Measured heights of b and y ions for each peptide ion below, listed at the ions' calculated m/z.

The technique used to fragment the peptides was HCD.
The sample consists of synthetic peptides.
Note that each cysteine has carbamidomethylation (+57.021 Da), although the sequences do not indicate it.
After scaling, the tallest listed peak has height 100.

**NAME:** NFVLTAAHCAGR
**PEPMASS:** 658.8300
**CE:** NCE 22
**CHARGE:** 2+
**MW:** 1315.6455
232.1404,7 y_2
262.1186,58 b_2
303.1775,5 y_3
361.1870,100 b_3
422.1982,5 y_8²⁺
463.2082,20 y_4
474.2711,31 b_4
478.7402,22 y_9²⁺
528.2744,66 y_10²⁺
575.3188,14 b_5
600.2671,46 y_5
601.8086,15 y_11²⁺
646.3559,10 b_6
671.3042,54 y_6
717.3930,8 b_7
742.3413,51 y_7
843.3890,92 y_8
854.4519,14 b_8
956.4731,93 y_9
1014.4825,3 b_9
1055.5415,27 y_10
1085.5197,5 b_10
1142.5411,2 b_11
END

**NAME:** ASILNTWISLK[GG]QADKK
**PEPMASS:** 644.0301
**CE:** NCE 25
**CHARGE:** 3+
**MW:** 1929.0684
147.1128,4 y_1
159.0764,12 b_2
272.1605,8 b_3
275.2078,6 y_2
516.2958,2 y_8²⁺
572.8379,2 y_9²⁺
665.8775,6 y_10²⁺
716.4014,20 y_11²⁺
773.4229,75 y_12²⁺
829.9648,100 y_13²⁺
831.4683,4 y_6
886.5069,29 y_14²⁺
930.0229,13 y_15²⁺
1031.5844,4 y_8
END

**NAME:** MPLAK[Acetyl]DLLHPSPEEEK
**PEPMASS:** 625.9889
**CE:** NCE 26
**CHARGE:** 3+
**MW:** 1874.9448
147.1128,7 y_1
229.1005,7 b_2
276.1554,11 y_2
342.1846,15 b_3
405.1980,3 y_3
408.1927,11 y_7²⁺
413.2217,3 b_4
476.7222,13 y_8²⁺
531.2943,16 b_9²⁺
589.8062,7 y_10²⁺
631.2933,10 y_5
647.3197,10 y_11²⁺
698.3542,5 b_6
718.3254,3 y_6
732.3724,26 y_12²⁺
736.3843,3 b_13²⁺
767.8910,64 y_13²⁺
800.9056,8 b_14²⁺
811.4382,3 b_7
815.3781,52 y_7
824.4330,72 y_14²⁺
865.4269,7 b_15²⁺
872.9594,100 y_15²⁺
924.5223,7 b_8
952.4371,10 y_8
1061.5812,3 b_9
1065.5211,3 y_9
END

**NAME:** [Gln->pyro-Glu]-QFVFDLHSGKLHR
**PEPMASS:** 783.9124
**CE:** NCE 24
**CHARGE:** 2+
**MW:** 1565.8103
175.1190,33 y_1
312.1779,16 y_2
358.1761,22 b_3
417.7383,16 y_7²⁺
425.2619,18 y_3
474.2803,100 y_8²⁺
505.2445,8 b_4
531.7938,20 y_9²⁺
605.3280,34 y_10²⁺
610.3784,19 y_5
620.2715,25 b_5
654.8622,11 y_11²⁺
697.4104,56 y_6
733.3555,5 b_6
834.4693,52 y_7
870.4145,23 b_7
947.5533,18 y_8
957.4465,12 b_8
1062.5803,12 y_9
1142.5629,9 b_10
1209.6487,5 y_10
1255.6470,8 b_11
1392.7059,13 b_12
END

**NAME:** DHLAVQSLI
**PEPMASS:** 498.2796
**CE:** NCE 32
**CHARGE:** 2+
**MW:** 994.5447
132.1019,47 y_1
245.1860,26 y_2
253.0931,32 b_2
332.6743,15 b_6²⁺
366.1772,50 b_3
376.1903,9 b_7²⁺
437.2143,90 b_4
536.2827,100 b_5
664.3413,42 b_6
751.3734,57 b_7
864.4574,5 b_8
END

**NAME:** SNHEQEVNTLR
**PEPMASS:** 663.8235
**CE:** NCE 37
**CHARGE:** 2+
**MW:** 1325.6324
175.1190,39 y_1
202.0822,5 b_2
288.2030,9 y_2
339.1411,40 b_3
363.1461,2 b_6²⁺
389.2507,9 y_3
468.1837,21 b_4
503.2936,24 y_4
563.2860,44 y_9²⁺
596.2423,6 b_5
602.3621,37 y_5
620.3074,3 y_10²⁺
725.2849,7 b_6
731.4046,39 y_6
824.3533,3 b_7
859.4632,98 y_7
938.3962,1 b_8
988.5058,100 y_8
1125.5647,11 y_9
END

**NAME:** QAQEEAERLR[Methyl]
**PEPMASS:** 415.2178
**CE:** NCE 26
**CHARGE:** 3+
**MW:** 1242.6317
189.1346,7 y_1
200.1030,8 b_2
229.6635,6 y_3²⁺
294.1848,4 y_4²⁺
302.2187,3 y_2
329.7034,38 y_5²⁺
394.2247,50 y_6²⁺
458.7460,100 y_7²⁺
522.7753,76 y_8²⁺
528.2595,2 b_9²⁺
558.2938,34 y_9²⁺
END

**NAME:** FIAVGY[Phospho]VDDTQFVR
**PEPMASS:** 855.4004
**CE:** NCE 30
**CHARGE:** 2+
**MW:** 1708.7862
175.1190,19 y_1
261.1598,54 b_2
274.1874,8 y_2
332.1969,55 b_3
421.2558,10 y_3
549.3143,3 y_4
640.2714,4 y_10²⁺
650.3621,26 y_5
689.8056,10 y_11²⁺
765.3890,18 y_6
880.4159,31 y_7
979.4843,33 y_8
1222.5140,17 y_9
1279.5354,100 y_10
1378.6039,24 y_11
1449.6410,28 y_12
END

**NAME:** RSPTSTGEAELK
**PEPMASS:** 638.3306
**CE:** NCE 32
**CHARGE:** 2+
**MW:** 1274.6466
147.1128,45 y_1
244.1404,6 b_2
260.1969,50 y_2
389.2395,5 y_3
408.6960,9 b_8²⁺
442.2408,3 b_4
444.2145,16 b_9²⁺
460.2766,15 y_4
508.7358,8 b_10²⁺
529.2729,4 b_5
630.3206,20 b_6
646.3406,4 y_6
687.3420,6 b_7
816.3846,38 b_8
834.4203,3 y_8
887.4218,37 b_9
1016.4644,100 b_10
1032.5208,7 y_10
1119.5529,6 y_11
1129.5483,30 b_11
END